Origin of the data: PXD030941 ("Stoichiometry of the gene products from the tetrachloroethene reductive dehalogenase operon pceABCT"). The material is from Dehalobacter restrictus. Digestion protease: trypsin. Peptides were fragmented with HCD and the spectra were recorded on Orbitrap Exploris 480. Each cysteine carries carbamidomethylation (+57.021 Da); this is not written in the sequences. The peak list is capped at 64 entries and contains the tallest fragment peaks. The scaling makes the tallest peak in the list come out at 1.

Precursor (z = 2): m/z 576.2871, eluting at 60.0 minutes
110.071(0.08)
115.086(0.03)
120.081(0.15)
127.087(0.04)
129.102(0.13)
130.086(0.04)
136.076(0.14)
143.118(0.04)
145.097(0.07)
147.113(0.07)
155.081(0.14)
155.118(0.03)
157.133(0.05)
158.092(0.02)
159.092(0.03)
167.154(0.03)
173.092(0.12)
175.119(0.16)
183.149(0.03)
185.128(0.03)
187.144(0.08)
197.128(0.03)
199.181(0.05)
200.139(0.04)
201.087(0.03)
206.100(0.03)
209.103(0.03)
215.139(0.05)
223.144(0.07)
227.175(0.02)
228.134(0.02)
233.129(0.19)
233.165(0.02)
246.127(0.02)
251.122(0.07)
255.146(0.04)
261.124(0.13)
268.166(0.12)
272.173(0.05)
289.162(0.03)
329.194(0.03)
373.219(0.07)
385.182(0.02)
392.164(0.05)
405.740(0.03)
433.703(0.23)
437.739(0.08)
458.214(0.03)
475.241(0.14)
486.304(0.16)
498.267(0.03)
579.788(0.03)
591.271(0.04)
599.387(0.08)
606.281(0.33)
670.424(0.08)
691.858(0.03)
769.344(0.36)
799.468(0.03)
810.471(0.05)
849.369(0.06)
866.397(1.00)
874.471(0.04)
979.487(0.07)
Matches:
1. ATLPYMWNR (almost certain)
Modifications: none
Precursor mass error: +0.3 ppm
Matched intensity: 63%
Backbone bonds with an ion: 7 of 8
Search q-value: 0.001
Protein match: Aminotransferase (GQ588_09335, A0A857DJZ7)
Location: 217-225
Species: Dehalobacter restrictus
Termini: one end was not made by the enzyme
Marked peaks: immonium Y at 136.08, a2+ at 145.10, b2-H2O+ at 155.08, y1-NH3+ at 158.09, immonium W at 159.09, b2+ at 173.09, y1+ at 175.12, internal TL-CO at 187.14, internal TL-H2O at 197.13, internal TL at 215.14, internal PY-CO at 233.13, internal PY at 261.12, b3-H2O+ at 268.17, y2+ at 289.16, internal PYM at 392.16, y6++ at 433.70, y3-NH3+ at 458.21, y3+ at 475.24, y4+ at 606.28, y5+ at 769.34, y6-NH3+ at 849.37, y6+ at 866.40, y7+ at 979.49